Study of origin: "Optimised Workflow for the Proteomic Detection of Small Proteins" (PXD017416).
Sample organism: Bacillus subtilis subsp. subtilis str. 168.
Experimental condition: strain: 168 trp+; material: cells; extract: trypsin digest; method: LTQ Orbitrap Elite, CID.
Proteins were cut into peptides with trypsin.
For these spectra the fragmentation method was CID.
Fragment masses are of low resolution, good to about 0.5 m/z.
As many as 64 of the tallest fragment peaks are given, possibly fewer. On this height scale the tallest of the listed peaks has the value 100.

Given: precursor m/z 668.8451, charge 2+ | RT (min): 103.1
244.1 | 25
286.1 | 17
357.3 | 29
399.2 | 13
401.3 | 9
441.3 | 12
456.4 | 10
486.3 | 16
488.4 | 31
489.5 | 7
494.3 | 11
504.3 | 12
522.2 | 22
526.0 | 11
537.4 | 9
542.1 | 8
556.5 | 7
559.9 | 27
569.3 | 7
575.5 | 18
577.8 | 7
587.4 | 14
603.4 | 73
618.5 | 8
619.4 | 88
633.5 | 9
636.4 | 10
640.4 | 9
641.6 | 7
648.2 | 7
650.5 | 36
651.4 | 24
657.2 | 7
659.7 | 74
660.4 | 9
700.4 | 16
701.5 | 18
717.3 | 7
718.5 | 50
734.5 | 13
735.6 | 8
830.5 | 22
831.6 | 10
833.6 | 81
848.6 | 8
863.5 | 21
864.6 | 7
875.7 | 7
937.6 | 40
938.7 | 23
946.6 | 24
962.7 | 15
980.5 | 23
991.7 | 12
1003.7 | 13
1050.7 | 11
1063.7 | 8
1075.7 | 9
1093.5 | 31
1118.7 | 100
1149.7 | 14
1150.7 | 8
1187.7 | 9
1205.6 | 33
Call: MSN(deam)GLDVYVLPK (prob. 99%)
Monoisotopic mass: 1335.6744 Da
Error: +0.9 ppm
Cleavages seen: 10 of 11
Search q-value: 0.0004
Order taken from the database: P11-K12
Peak assignments:
| m/z | ion |
|---|---|
| 1118.7 | y10 |
| 619.4 | y5 |
| 833.6 | y7 |
| 659.7 | prec-H2O(2+) |
| 603.4 | y11(2+) |
| 718.5 | y6 |
| 1205.6 | y11 |
| 1093.5 | b10 |
| 357.3 | y3 |
| 559.9 | y10(2+) |
| 244.1 | y2 |
| 946.6 | y8 |
| 980.5 | b9 |
| 486.3 | b5-H2O |
| 1003.7 | y9 |
| 504.3 | b5 |
| 456.4 | y4 |
| 1187.7 | y11-H2O |